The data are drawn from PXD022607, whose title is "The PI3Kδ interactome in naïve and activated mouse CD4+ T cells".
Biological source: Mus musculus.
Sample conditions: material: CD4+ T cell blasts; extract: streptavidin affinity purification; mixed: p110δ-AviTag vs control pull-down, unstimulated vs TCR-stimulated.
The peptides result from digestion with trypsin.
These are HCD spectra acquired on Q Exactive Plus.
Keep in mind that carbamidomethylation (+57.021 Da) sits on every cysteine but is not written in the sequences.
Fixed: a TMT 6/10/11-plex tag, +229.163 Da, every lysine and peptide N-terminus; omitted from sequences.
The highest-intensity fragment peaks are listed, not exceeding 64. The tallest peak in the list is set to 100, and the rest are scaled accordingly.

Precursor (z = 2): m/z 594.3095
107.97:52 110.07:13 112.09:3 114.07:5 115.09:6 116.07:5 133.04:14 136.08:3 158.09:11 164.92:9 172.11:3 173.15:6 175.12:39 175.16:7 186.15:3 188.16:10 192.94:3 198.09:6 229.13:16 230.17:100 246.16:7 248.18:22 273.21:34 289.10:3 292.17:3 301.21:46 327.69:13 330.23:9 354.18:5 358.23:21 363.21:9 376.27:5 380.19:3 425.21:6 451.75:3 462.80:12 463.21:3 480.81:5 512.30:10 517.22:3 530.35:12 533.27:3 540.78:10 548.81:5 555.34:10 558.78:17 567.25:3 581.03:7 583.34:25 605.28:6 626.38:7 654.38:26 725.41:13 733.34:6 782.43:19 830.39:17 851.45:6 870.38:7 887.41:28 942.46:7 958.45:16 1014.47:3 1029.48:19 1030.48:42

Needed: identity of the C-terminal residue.
Arginine, written R.

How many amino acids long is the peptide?
Its length is 11 residues.

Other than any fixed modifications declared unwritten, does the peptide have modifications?
No, none to report.

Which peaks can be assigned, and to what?
immonium R-17 = 112.09, immonium C(cam) = 133.04, y1-17 = 158.09, y1 = 175.12, y2-17 = 229.13, cleaved tag = 230.17, y2 = 246.16, a1 = 273.21, internal-AGC = 289.10, b1 = 301.21, a2 = 330.23, b2 = 358.23, internal-PGAAAG = 425.21, y4 = 463.21, b4 = 512.30, y5-17 = 517.22, a5 = 555.34, b5 = 583.34, y6 = 605.28, a6 = 626.38, b6 = 654.38, b7 = 725.41, y8 = 733.34, b8 = 782.43, y9 = 830.39, y10-17 = 870.38, y10 = 887.41, b9 = 942.46

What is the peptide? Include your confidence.
AGPGAAAGCAR (99%)

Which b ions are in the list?
b1, b2, b4, b5, b6, b7, b8 and b9.